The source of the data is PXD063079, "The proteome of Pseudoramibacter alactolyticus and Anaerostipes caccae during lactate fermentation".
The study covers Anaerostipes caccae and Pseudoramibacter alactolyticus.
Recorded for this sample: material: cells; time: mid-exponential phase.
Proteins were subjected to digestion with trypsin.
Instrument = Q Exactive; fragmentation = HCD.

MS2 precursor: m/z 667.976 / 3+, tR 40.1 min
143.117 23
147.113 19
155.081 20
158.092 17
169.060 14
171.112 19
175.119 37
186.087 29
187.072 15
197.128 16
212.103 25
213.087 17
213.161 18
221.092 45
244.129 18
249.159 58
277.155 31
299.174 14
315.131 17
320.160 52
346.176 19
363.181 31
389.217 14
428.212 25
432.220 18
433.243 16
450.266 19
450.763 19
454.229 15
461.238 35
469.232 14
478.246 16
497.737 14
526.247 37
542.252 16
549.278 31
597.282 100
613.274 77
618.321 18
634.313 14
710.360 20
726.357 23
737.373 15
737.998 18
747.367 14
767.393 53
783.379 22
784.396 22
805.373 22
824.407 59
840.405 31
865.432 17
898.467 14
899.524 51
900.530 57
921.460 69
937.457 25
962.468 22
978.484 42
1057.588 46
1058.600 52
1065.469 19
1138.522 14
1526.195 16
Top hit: YGVLGQETC[+57.0215]GP[+15.9949]GGIAYGMR
How sure: high, 95%
Mods: carbamidomethylation on C9 and oxidation on P11; Monoisotopic mass: 2000.9084 Da; Share of listed intensity explained: 35%; Source protein: Maltose-6'-phosphate glucosidase MalH (malH, B0MHY0); Position in protein: 128-146; Species: Anaerostipes caccae; Precursor neutral mass: 2000.906 Da; Order not fixed by the main ion series: Y1-G2, G5-Q6, T8-C9, G17-M18
Fragment ions: {"y5+": 597.282, "y8+": 824.407, "y7+": 767.393, "b3+": 320.160, "b2+": 221.092, "y4+": 526.247, "y1+": 175.119, "y3+": 363.181, "y9+": 937.457, "LGQE internal": 428.212, "y6+": 710.360, "b10+": 1065.469, "b6+": 618.321, "GQE internal": 315.131, "y1-NH3+": 158.092, "b4+": 433.243, "y10++": 497.737, "y9++": 469.232, "b7+": 747.367, "LGQ internal": 299.174}